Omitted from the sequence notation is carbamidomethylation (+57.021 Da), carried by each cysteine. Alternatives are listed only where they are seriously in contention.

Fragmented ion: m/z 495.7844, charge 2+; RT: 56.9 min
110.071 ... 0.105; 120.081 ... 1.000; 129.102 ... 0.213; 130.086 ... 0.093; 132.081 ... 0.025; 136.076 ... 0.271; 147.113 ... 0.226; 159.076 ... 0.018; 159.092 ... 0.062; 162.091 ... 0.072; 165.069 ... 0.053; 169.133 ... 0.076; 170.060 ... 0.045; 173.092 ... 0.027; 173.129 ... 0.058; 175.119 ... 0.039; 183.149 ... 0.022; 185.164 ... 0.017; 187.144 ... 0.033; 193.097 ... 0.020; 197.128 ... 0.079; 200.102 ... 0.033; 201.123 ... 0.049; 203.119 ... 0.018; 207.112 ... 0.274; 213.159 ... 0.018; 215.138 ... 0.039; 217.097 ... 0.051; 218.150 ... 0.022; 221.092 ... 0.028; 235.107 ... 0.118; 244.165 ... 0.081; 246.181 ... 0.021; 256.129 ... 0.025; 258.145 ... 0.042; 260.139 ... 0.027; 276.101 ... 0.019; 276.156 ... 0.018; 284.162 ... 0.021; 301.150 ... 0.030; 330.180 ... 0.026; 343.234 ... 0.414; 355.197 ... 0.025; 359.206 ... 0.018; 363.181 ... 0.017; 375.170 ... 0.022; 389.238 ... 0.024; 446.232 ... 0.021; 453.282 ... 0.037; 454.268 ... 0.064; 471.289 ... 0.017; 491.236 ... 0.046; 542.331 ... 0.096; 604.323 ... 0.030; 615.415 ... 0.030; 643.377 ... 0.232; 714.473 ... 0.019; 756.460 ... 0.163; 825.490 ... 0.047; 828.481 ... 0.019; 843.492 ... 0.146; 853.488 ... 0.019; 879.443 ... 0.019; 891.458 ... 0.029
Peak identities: y1 147.11 | y2 246.18 | y3 343.23 | y4 471.29 | y5 542.33 | y6 643.38 | y7 756.46 | y8 843.49 | b2 235.11 | y1-H2O 129.10 | y1-NH3 130.09 | y4-H2O 453.28 | y4-NH3 454.27 | b2-H2O 217.10 | b3-H2O 330.18 | a2 207.11 | int. PV-CO 169.13 | int. TA 173.09 | int. SL-CO 173.13 | int. LT-CO 187.14 | int. PV 197.13 | int. AQ 200.10 | int. SL 201.12 | int. LT 215.14 | int. TAQ 301.15 | F immonium 120.08
Proposed peptide: FSLTAQPVK (99%)
Formula: C46H75N11O13; Calculated mass: 989.5546 Da; Share of listed intensity explained: 71%; Bonds covered: 8 of 8; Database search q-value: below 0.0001; Protein: 1-deoxy-D-xylulose-5-phosphate synthase (dxs, Q1LK34)

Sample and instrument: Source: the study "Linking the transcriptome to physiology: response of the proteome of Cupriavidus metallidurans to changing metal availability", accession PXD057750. Species sampled: Cupriavidus metallidurans CH34. Conditions of this sample: medium: Tris-buffered mineral salt medium with sodium gluconate. Protease for the digest: trypsin. Which instrument and fragmentation? Orbitrap Exploris 480 and HCD.